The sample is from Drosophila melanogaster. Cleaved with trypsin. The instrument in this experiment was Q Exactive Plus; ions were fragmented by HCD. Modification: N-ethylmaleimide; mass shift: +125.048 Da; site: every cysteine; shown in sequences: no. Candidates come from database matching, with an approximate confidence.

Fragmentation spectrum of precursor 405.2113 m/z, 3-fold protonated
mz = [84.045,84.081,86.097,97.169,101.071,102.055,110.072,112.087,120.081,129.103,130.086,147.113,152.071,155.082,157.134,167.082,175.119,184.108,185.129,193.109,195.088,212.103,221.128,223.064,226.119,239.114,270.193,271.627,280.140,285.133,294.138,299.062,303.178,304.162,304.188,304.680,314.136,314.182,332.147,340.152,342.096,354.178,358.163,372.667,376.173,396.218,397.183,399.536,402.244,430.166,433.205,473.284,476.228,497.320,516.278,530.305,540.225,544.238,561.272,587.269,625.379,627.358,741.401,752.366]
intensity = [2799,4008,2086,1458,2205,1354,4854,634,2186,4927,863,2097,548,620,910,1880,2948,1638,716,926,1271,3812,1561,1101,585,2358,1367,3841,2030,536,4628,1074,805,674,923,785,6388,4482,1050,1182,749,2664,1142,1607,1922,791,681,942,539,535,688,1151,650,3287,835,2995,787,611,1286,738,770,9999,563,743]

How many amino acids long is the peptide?
Its length is 11 residues.

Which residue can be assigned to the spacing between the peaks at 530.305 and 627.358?
For a gap of 97.053, the match is proline (P), with residue mass 97.053.

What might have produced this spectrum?
HTHPNPGAVQR [99%]

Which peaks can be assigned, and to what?
175.12  y1
303.18  y2
402.24  y3
473.28  y4
530.31  y5
627.36  y6
314.18  y6^2+
741.40  y7
239.11  b2
376.17  b3
587.27  b5
294.14  b5^2+
358.16  b3-18
285.13  b5-18^2+
399.54  precursor-17^3+
226.12  PGA internal
84.05  Q-17 immonium
101.07  Q immonium
110.07  H immonium
112.09  R-17 immonium

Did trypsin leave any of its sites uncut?
It has none.